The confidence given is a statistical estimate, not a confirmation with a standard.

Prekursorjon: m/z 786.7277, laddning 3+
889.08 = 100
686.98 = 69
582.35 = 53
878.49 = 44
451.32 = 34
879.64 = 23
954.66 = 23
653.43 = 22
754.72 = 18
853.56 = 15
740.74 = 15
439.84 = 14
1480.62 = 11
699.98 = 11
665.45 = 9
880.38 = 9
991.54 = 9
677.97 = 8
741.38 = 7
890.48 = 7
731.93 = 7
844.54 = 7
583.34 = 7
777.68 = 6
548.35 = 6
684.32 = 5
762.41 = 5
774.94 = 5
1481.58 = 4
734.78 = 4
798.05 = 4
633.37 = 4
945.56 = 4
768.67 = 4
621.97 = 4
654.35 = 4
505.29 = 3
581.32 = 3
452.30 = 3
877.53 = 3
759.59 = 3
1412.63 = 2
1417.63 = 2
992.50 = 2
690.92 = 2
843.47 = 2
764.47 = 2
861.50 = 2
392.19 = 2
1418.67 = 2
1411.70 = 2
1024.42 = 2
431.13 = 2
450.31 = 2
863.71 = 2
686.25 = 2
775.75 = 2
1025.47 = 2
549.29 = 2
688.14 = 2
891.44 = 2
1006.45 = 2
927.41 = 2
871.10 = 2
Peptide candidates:
1) [+304.2071]-SLQEGATGGHSC[+47.9847]PQAMK[+304.2071] | probable
Molecular formula: C84[13C]14H162N24[15N]4O34S2; Calculated mass: 2357.1601 Da; Error: +0.5 ppm; Bond coverage: 12 of 16; Species: Homo sapiens
Assignments: 889.08 b15^2 | 582.35 y2 | 878.49 y5 | 451.32 y1 | 879.64 y5 iso1 | 954.66 b16^2 | 653.43 y3 | 853.56 b14^2 | 740.74 b12^2 | 439.84 y5^2 | 1480.62 b12 | 665.45 b11^2 | 880.38 b15-NH3^2 or b15-H2O^2 | 991.54 b7 | 890.48 b6 | 731.93 b12-H2O^2 | 583.34 y2 iso1 | 684.32 y10^2 | 762.41 b4 | 1481.58 b12 iso1 | 734.78 y11^2 | 633.37 b3 | 945.56 b16-H2O^2 | 621.97 b10^2 | 654.35 y3 iso1 | 505.29 b2 | 452.30 y1 iso1 | 992.50 b7 iso1 | 764.47 y4-NH3 | 861.50 y5-NH3 | 392.19 b1 | 891.44 b6 iso1

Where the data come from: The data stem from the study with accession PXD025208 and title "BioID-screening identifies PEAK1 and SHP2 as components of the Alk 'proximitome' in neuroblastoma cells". The sample material stems from Homo sapiens. Sample conditions: strain: neuroblastoma cell line expressing inducible ALK-BirA*; material: cells; extract: streptavidin pull-down of biotinylated proteins. Proteolytic enzyme: trypsin. Mass spectrometer Orbitrap Fusion Lumos, fragmentation CID. Fragment masses are of low resolution, good to about 0.5 m/z.